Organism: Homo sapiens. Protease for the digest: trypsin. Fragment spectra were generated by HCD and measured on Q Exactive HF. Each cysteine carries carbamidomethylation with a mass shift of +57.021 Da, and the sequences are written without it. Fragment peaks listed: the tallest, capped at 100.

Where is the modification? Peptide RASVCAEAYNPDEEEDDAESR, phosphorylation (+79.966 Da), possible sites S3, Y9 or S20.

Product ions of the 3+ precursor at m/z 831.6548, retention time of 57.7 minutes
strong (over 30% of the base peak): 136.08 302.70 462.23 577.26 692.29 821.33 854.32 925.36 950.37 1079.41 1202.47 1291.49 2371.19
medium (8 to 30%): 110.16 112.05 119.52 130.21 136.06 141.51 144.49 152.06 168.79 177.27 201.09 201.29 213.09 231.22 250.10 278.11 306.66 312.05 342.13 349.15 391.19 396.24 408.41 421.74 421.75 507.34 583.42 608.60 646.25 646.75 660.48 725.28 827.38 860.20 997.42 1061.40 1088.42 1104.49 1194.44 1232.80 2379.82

S3 is the modified position, so the peptide reads RAS(+79.97)VCAEAYNPDEEEDDAESR. There is a fit between b6 at 725.28, b7 at 854.32 and b8 at 925.36 and S3, and none between b6 at 725.28, b7 at 854.32 and b8 at 925.36 and Y9. S3 accounts for b8 at 925.36, b10 at 1202.47 and y11 at 1291.49, which S20 cannot do.

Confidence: firm
Peaks accounted for: 136.08 is imm Y; 1291.49 is y11; 1202.47 is b10; 925.36 is b8; 462.23 is y4; 577.26 is y5; 950.37 is y8; 854.32 is b7; 821.33 is y7; 1079.41 is y9; 692.29 is y6; 213.09 is int PD; 1088.42 is b9; 396.24 is b4-H3PO4; 342.13 is int PDE; 391.19 is y3; 725.28 is b6; 278.11 is int YN; 1104.49 is b10-H3PO4; 201.09 is int AE; 349.15 is int AYN; 827.38 is b8-H3PO4; 1061.40 is y9-H2O; 646.25 is y11++; 1194.44 is y10